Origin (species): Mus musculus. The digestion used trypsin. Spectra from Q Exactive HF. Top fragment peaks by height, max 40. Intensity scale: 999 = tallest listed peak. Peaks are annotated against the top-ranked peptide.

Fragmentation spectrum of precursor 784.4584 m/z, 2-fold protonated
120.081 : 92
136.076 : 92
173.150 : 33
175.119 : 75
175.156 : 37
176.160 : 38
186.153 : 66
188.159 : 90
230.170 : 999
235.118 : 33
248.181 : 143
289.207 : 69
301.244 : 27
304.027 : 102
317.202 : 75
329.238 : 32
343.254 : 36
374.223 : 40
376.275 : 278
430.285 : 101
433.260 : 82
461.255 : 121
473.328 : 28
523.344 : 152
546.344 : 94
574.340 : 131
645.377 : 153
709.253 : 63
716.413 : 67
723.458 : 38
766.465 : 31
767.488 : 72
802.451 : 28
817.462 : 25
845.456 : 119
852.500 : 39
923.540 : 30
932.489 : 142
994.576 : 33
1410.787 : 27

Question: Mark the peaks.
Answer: {"376.275": "y_1", "523.344": "y_2", "723.458": "y_4", "852.500": "y_5", "923.540": "y_6", "994.576": "y_7", "317.202": "b_1", "374.223": "b_2", "461.255": "b_3", "574.340": "b_4", "645.377": "b_5", "716.413": "b_6", "845.456": "b_7", "932.489": "b_8", "289.207": "a_1", "433.260": "a_3", "546.344": "a_4", "817.462": "a_7", "120.081": "immonium F", "230.170": "tag ion"}

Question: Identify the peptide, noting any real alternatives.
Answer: [TMT6plex]-SGSLAAESIFK[TMT6plex] [firm, 99%]

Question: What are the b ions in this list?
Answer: b1, b2, b3, b4, b5, b6, b7 and b8.

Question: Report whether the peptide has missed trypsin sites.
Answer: No missed sites.

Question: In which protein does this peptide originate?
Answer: Electron transfer flavoprotein-ubiquinone oxidoreductase, mitochondrial (Etfdh, Q921G7), residues 405 to 415.

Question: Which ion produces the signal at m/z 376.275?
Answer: m/z 376.275, ion y_1, the last residue (K), charge 1+.